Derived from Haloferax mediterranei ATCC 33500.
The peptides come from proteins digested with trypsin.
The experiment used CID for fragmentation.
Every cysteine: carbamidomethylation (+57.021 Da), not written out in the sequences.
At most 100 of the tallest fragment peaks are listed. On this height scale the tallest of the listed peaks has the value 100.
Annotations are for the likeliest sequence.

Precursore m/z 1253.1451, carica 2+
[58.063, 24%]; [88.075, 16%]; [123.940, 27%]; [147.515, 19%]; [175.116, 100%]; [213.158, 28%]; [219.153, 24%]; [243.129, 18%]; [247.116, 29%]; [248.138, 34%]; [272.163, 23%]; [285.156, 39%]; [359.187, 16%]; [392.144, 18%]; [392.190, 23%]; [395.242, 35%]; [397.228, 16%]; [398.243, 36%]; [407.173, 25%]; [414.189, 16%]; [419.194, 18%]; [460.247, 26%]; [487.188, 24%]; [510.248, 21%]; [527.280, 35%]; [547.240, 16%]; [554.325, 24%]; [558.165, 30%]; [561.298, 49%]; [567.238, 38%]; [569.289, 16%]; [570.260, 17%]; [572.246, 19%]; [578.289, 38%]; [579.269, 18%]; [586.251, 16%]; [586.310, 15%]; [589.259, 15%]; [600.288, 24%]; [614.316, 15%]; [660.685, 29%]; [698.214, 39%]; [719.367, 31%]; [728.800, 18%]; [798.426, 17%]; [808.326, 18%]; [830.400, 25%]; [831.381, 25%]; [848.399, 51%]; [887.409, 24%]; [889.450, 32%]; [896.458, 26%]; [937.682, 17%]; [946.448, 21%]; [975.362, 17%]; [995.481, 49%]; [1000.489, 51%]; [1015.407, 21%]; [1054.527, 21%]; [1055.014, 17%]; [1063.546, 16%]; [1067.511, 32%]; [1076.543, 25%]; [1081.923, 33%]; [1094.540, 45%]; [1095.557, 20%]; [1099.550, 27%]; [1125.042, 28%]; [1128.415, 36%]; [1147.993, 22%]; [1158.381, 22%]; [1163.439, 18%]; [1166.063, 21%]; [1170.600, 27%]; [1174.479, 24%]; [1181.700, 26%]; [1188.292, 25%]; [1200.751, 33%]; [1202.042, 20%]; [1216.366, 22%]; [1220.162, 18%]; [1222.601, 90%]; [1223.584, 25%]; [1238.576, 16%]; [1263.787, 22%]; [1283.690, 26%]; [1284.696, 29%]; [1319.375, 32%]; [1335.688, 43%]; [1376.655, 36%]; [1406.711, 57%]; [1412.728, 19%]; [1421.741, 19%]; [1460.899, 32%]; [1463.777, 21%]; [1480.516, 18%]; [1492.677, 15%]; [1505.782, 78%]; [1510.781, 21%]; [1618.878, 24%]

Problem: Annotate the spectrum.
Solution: 175.116 y1 | 460.247 y4 | 561.298 y5 | 719.367 y7 | 848.399 y8 | 995.481 y9 | 1094.540 y10 | 1222.601 y11 | 1335.688 y12 | 1406.711 y13 | 1505.782 y14 | 1618.878 y15 | 1054.527 y20++ | 285.156 b3 | 398.243 b4 | 527.280 b5 | 614.316 b6 | 830.400 b8 | 887.409 b9 | 1000.489 b10 | 1099.550 b11 | 1170.600 b12 | 1283.690 b13 | 1510.781 b15 | 831.381 y8-NH3 | 1076.543 y10-H2O | 510.248 b5-NH3 | 1284.696 b13 13C

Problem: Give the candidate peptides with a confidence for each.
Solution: GQVLESSEGIVAIQVFEGTTGIDR (very strong)

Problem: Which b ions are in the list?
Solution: b3, b4, b5, b6, b8, b9, b10, b11, b12, b13 and b15.